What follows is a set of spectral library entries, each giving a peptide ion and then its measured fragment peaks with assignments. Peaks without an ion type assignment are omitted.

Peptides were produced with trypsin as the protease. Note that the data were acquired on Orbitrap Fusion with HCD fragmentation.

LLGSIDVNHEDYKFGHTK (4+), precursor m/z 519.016
171.113 ... 10 int(LG)
173.129 ... 32 int(SI-CO)
199.180 ... 100 a2
201.123 ... 8 int(SI)
227.176 ... 20 b2
229.119 ... 12 int(ID)
240.135 ... 14 int(LGS-H2O)
248.161 ... 22 y2
252.110 ... 8 int(NH)
258.146 ... 7 int(LGS)
367.207 ... 7 y3-H2O
373.173 ... 9 int(GSID)
382.136 ... 7 int(HED)
385.221 ... 11 y3
440.738 ... 23 y7^2+
442.242 ... 21 y4
443.204 ... 7 int(FGHT)
466.207 ... 8 int(DVNH)
496.180 ... 8 int(NHED)
568.280 ... 7 y14^3+
571.300 ... 11 y5-H2O
589.311 ... 50 y5
622.297 ... 9 y10-H2O^2+
631.303 ... 21 y10^2+
679.813 ... 15 y11-NH3^2+
688.324 ... 31 y11^2+
717.405 ... 11 y6
729.352 ... 8 y12-NH3^2+
737.858 ... 28 y12^2+
786.367 ... 31 y13-H2O^2+
786.864 ... 33 y13-NH3^2+
795.373 ... 85 y13^2+
842.908 ... 6 y14-H2O^2+
851.917 ... 18 y14^2+
880.469 ... 17 y7
895.429 ... 9 y15^2+
914.942 ... 8 y16-H2O^2+
923.942 ... 22 y16^2+
977.486 ... 7 y8-H2O
995.498 ... 21 y8
1106.533 ... 8 y9-H2O
1124.540 ... 21 y9
1261.594 ... 10 y10
Posterior probability: 0.99

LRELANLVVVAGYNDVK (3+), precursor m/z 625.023
171.113 ... 6 int(VA)
171.149 ... 13 int(VV-CO)
199.144 ... 8 int(VV)
228.134 ... 6 int(NL)
230.077 ... 7 int(ND)
246.182 ... 15 y2
349.205 ... 4 b6^2+
361.208 ... 6 y3
393.141 ... 6 int(YND)
397.232 ... 11 b7-NH3^2+
405.745 ... 14 b7^2+
450.162 ... 11 int(GYND)
455.280 ... 12 b8^2+
475.251 ... 13 y4
638.313 ... 6 y5
695.336 ... 59 y6
697.399 ... 85 b6
766.372 ... 63 y7
782.487 ... 42 a7
810.483 ... 100 b7
865.441 ... 42 y8
881.555 ... 18 a8
909.552 ... 68 b8
964.508 ... 45 y9
980.625 ... 17 a9
1008.619 ... 39 b9
Posterior probability: 0.99

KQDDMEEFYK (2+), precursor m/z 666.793
120.081 ... 24 imm. F
129.102 ... 100 y1-H2O
130.086 ... 24 y1-NH3
136.076 ... 41 imm. Y
147.113 ... 34 y1
239.151 ... 22 b2-H2O
240.135 ... 16 b2-NH3
244.092 ... 12 int(QD)
310.177 ... 44 y2
457.246 ... 27 y3
586.290 ... 19 y4
846.381 ... 19 y6
876.345 ... 29 b7
1023.410 ... 28 b8
1076.426 ... 35 y8
1187.467 ... 36 y9-NH3
1204.482 ... 28 y9
Posterior probability: 0.99

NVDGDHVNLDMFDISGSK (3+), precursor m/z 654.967
186.124 ... 100 a2
197.093 ... 4 b2-NH3
201.123 ... 6 int(IS)
214.119 ... 9 b2
228.134 ... 4 int(NL)
234.145 ... 11 y2
263.101 ... 4 int(FD)
291.167 ... 16 y3
310.115 ... 5 int(GDH)
378.199 ... 33 y4
394.144 ... 4 int(DMF)
425.142 ... 31 int(DGDH)
491.283 ... 24 y5
509.170 ... 4 int(DMFD)
606.311 ... 28 y6
638.255 ... 6 b6
731.855 ... 7 y13^2+
753.380 ... 29 y7
817.879 ... 12 y15^2+
875.390 ... 20 y16^2+
884.422 ... 17 y8
999.447 ... 30 y9
1112.532 ... 14 y10
1209.552 ... 5 y11-NH3
1226.577 ... 34 y11
1325.644 ... 21 y12
Posterior probability: 0.99

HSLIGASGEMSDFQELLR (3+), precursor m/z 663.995
159.077 ... 6 int(AS)
175.119 ... 37 y1
187.071 ... 18 int(GE)
225.098 ... 27 b2
274.103 ... 10 int(SGE)
276.135 ... 6 int(FQ)
288.203 ... 22 y2
324.677 ... 11 b7-H2O^2+
338.182 ... 20 b3
353.187 ... 7 b8-H2O^2+
401.288 ... 20 y3
423.272 ... 8 a4
451.267 ... 26 b4
508.288 ... 24 b5
530.330 ... 36 y4
551.330 ... 6 a6
561.314 ... 9 b6-H2O
579.325 ... 34 b6
641.363 ... 14 y5-NH3
648.346 ... 11 b7-H2O
658.389 ... 41 y5
666.357 ... 16 b7
705.369 ... 13 b8-H2O
723.378 ... 23 b8
805.456 ... 62 y6
824.424 ... 10 a9
834.410 ... 13 b9-H2O
852.421 ... 75 b9
920.483 ... 47 y7
983.459 ... 8 b10
989.504 ... 9 y8-H2O
1007.515 ... 100 y8
1138.555 ... 32 y9
1185.518 ... 11 b12
Posterior probability: 0.99